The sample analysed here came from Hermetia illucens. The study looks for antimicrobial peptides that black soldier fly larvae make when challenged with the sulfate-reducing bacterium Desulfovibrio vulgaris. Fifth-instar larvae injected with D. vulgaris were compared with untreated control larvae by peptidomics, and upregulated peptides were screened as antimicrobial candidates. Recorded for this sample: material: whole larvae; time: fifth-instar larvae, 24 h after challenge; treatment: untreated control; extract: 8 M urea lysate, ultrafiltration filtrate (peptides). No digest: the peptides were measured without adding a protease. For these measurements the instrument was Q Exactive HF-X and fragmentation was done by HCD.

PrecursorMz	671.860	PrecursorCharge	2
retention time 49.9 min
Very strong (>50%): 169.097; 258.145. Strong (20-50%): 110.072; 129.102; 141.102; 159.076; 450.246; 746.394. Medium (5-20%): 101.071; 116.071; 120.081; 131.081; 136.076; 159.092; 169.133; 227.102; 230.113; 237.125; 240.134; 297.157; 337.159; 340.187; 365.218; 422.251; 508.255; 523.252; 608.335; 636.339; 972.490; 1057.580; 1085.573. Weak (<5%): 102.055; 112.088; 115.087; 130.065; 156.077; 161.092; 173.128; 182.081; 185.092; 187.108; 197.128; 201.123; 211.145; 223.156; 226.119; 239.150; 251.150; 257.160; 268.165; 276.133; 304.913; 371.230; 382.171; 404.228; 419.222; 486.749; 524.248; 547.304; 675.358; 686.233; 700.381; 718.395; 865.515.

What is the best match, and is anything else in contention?
#1 AGAHLPQAPEIPAA, near certain, 99%

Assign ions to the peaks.
101.07 [a2], 102.06 [imm. E], 110.07 [imm. H], 141.10 [AP-CO internal], 161.09 [y2], 169.10 [AP internal], 211.15 [LP internal], 223.16 [HL-CO internal], 226.12 [PQ internal], 227.10 [PE internal], 240.13 [y3-H2O], 251.15 [HL internal], 258.15 [y3], 297.16 [PQA internal], 337.16 [b4], 340.19 [PEI internal], 371.23 [y4], 422.25 [a5], 450.25 [b5], 486.75 [b10++], 523.25 [PQAPE internal], 547.30 [b6], 636.34 [y13++], 675.36 [b7], 718.40 [a8], 746.39 [b8], 972.49 [b10], 1057.58 [a11], 1085.57 [b11]

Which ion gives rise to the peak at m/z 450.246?
Assignment for m/z 450.246: b5, i.e. the first 5 residues (AGAHL), charge 1+.

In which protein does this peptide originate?
Uncharacterized protein (HERILL_LOCUS5467, A0A7R8ULW8), residues 88 to 101.